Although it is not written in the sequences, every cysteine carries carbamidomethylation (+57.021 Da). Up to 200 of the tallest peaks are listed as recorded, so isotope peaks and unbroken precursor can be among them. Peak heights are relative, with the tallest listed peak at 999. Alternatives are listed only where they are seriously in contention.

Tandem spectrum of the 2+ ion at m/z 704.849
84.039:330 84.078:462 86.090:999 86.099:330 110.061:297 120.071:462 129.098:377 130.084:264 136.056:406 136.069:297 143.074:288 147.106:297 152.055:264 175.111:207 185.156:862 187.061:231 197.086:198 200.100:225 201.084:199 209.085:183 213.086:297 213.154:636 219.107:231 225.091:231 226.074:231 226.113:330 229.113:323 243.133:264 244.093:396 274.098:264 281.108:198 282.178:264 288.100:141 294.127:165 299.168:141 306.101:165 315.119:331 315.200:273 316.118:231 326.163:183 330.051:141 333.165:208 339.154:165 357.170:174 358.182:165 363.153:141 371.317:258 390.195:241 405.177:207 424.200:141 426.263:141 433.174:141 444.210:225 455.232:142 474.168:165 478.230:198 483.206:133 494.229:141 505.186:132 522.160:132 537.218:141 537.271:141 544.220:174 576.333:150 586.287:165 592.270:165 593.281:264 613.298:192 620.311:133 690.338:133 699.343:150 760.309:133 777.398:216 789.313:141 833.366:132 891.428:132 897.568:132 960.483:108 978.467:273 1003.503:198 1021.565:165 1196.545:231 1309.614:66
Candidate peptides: {"VISMSDAINEAMK": "90%"}
PTMs: none; Elemental formula: C58H101N15O21S2; Theoretical neutral mass: 1407.6738 Da; Matched intensity: 10%; Cleavages seen: 6 of 12; Source protein: Acetoin:2,6-dichlorophenolindophenol oxidoreductase subunit beta (acoB, O34591); Protein positions: 4-16; Protein's organism: Bacillus subtilis; Observed mass: 1407.683 Da; Stretches of unproven order: S3-M4, D6-I8, E10-K13
Matched peaks: {"86.099": "imm L/I", "130.084": "y1-NH3", "282.178": "b3-H2O", "478.230": "y4", "592.270": "y5", "891.428": "y8", "978.467": "y9", "1196.545": "y11", "1309.614": "y12"}

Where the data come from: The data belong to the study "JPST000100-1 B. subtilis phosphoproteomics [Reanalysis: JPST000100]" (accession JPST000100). Sample origin: Bacillus subtilis. Cleaved with trypsin. Analysis was carried out on TripleTOF 5600.